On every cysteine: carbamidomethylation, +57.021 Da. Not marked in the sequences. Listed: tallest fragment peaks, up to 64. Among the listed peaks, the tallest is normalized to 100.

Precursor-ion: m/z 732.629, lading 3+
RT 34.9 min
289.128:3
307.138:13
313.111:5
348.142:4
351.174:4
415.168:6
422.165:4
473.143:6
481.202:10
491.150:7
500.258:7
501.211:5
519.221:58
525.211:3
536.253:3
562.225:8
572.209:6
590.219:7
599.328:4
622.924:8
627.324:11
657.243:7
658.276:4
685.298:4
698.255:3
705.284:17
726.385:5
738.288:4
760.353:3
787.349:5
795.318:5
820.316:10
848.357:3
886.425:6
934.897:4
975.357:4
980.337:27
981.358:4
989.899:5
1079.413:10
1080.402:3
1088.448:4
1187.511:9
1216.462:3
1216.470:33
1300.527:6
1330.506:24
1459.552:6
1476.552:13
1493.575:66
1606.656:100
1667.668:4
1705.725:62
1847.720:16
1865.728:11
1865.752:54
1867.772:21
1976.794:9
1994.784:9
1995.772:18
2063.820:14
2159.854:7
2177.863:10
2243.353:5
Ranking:
  GGSECVLYNHVCDGEPDCK, probability 99%
Molecular formula: C88H134N26O34S3 | Calculated mass: 2194.8718 Da | Matched intensity: 78% | Backbone bonds with an ion: 14 of 18 | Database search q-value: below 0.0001 | Measured neutral mass: 2194.865 Da | Residues whose order the peaks leave open: G1-S3, G14-E15, C18-K19
Explained peaks: 307.138 y2 +CK; 422.165 y3 +D; 519.221 y4 +P; 705.284 y6 +GE; 820.316 y7 +D; 980.337 y8 +C; 1079.413 y9 +V; 1216.470 y10 +H; 1330.506 y11 +N; 1493.575 y12 +Y; 1606.656 y13 +L; 1705.725 y14 +V; 1865.752 y15 +C; 1994.784 y16 +E; 491.150 b5; 590.219 b6 +V; 501.211 y4-H2O; 657.243 y11-NH3++; 1476.552 y12-NH3; 738.288 y12-H2O++; 795.318 y13-NH3++; 1847.720 y15-H2O; 1976.794 y16-H2O; 2063.820 y17-H2O; 313.111 b4-H2O; 473.143 b5-H2O; 572.209 b6-H2O; 685.298 b7-H2O; 848.357 b8-H2O; 562.225 a6; 351.174 int. NHV; 415.168 int. YNH; 536.253 int. CVLY; 1995.772 y16 isotope

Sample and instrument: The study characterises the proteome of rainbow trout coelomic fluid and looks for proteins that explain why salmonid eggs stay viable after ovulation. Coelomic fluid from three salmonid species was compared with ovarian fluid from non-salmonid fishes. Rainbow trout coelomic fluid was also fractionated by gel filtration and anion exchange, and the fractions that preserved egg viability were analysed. The peptides come from proteins digested with trypsin. What were the spectra measured on? timsTOF Pro.